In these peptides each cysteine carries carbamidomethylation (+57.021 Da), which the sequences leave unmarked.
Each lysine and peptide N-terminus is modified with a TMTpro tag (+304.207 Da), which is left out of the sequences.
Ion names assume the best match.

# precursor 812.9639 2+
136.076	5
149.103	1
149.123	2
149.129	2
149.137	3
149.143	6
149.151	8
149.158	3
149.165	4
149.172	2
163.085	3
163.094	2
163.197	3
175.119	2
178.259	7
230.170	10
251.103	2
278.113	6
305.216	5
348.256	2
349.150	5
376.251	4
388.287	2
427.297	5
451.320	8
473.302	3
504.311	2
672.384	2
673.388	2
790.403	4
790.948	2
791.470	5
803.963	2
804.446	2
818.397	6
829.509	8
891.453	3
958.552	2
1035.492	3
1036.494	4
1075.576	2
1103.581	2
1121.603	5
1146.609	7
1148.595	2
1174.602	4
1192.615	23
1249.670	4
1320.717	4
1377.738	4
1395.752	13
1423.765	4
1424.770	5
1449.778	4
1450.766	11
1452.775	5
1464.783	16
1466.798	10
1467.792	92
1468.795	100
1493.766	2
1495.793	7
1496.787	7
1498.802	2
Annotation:
451.320 y1
958.552 y6
1121.603 y7
1249.670 y8
376.251 b1
504.311 b2
818.397 b4
1174.602 b8
348.256 a1
790.403 a4
1146.609 a8
803.963 precursor-H2O 2+
804.446 precursor-NH3 2+
136.076 immonium Y
305.216 cleaved tag
Sequence: AQYETIAAK with a sodium ion in place of a proton (+21.982 Da) (unlocalised), probability 0.40
Observed mass: 1623.913 Da

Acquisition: Taxon: Mus musculus. Sample details: material: heart. Proteins were digested with trypsin. Instrument: Orbitrap Fusion Lumos; fragmentation: HCD.